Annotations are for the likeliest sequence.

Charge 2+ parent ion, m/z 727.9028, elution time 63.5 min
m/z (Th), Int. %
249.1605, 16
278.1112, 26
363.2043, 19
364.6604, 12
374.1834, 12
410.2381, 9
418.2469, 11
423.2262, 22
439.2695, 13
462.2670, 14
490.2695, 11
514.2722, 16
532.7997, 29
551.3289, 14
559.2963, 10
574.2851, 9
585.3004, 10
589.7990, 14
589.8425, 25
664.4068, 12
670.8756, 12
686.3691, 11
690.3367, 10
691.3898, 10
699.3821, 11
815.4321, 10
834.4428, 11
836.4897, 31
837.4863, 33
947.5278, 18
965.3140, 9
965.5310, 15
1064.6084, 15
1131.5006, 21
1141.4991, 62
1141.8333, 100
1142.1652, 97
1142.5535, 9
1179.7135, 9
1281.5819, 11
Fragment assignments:
y3 +EFK	423.23
y4 +K	551.33
y5 +L	664.41
y7 +AT	836.49
y8 +E	965.53
y9 +V	1064.61
y9++	532.80
y11++ +YI	670.88
y12++ +G	699.38
b3 +GGY	278.11
b5 +IV	490.27
b7 +EA	690.34
y7-NH3++	410.24
y8-H2O	947.53
y7 isotope	837.49
Top hit: GGYIVEATLKEFK (confidence 99%)
Mods: none | Theoretical neutral mass: 1453.7817 Da | Precursor mass error: +6.4 ppm | Explained intensity: 33% | Bonds covered: 10 of 12 | Protein: Membrane protein insertase YidC (yidC, A5FHA5) | Species: Flavobacterium johnsoniae | Measured neutral mass: 1453.791 Da | Order not fixed by the main ion series: E11-K13

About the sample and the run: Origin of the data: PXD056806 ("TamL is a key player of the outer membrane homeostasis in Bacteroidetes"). Source species: Flavobacterium johnsoniae. Sample conditions: medium: CYE medium. enzyme=trypsin. These spectra were measured on timsTOF Pro.